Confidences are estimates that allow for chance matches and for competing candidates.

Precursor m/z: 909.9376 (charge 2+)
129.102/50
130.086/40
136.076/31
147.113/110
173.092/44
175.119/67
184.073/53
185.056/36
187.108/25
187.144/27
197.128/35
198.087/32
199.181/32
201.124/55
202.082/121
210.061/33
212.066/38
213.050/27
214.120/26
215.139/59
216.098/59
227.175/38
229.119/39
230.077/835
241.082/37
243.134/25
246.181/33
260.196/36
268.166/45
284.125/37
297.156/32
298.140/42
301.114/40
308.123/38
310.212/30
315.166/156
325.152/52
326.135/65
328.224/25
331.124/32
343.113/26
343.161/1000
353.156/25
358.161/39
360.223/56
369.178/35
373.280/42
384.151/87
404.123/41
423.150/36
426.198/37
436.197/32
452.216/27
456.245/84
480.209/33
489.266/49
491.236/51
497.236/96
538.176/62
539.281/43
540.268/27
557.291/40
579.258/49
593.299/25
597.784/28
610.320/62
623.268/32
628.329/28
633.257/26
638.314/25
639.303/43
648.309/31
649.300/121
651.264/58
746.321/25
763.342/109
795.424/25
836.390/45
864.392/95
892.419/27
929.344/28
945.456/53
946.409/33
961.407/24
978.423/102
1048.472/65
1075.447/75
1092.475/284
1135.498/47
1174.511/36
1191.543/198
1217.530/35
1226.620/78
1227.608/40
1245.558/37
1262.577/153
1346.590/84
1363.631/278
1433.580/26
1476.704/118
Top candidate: NDIITAVNNTNC(+57.02)ENVK
Probability: 99%
Close rivals: nothing close
Chemical formula: C73H123N23O29S
Error: +1.6 ppm
Matched intensity: 70%
Bond coverage: 14 of 15
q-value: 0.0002
From protein: Disks large homolog 1 (dlg-1, G5ECY0)
Precursor neutral mass: 1817.861 Da
Residues whose order the peaks leave open: N1-D2
Annotation: 147.113 y1 +K | 246.181 y2 +V | 360.223 y3 +N | 489.266 y4 +E | 649.300 y5 +C(+57.02) | 763.342 y6 +N | 864.392 y7 +T | 978.423 y8 +N | 1092.475 y9 +N | 1191.543 y10 +V | 1262.577 y11 +A | 1363.631 y12 +T | 1476.704 y13 +I | 230.077 b2 +ND | 343.161 b3 +I | 456.245 b4 +I | 557.291 b5 +T | 628.329 b6 +A | 129.102 y1-H2O | 130.086 y1-NH3 | 746.321 y6-NH3 | 961.407 y8-NH3 | 1075.447 y9-NH3 | 1174.511 y10-NH3 | 1245.558 y11-NH3 | 1346.590 y12-NH3 | 212.066 b2-H2O | 213.050 b2-NH3 | 325.152 b3-H2O | 326.135 b3-NH3 | 539.281 b5-H2O | 540.268 b5-NH3 | 610.320 b6-H2O | 202.082 a2 | 315.166 a3 | 173.092 int. TA | 187.144 int. IT-CO | 197.128 int. IT-H2O | 199.181 int. II-CO | 201.124 int. DI-CO | 214.120 int. VN | 215.139 int. IT | 227.175 int. II | 229.119 int. DI | 310.212 int. IIT-H2O | 328.224 int. IIT | 404.123 int. NC(+57.02)E
Another precursor seems to contribute: TNHIGHTGYVNTVTVSPDGSLC(+57.02)ASGGK, 3+, precursor 910.44. Ions: 216.098 b2 | 353.156 b3 | 579.258 y6 | 836.390 y9 | 1048.472 y11 | 1135.498 y12

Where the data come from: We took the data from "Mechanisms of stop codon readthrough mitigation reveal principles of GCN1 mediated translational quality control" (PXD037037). The study covers Caenorhabditis elegans and Homo sapiens. The digesting enzyme was trypsin. Instrument and fragmentation method: Q Exactive HF, HCD.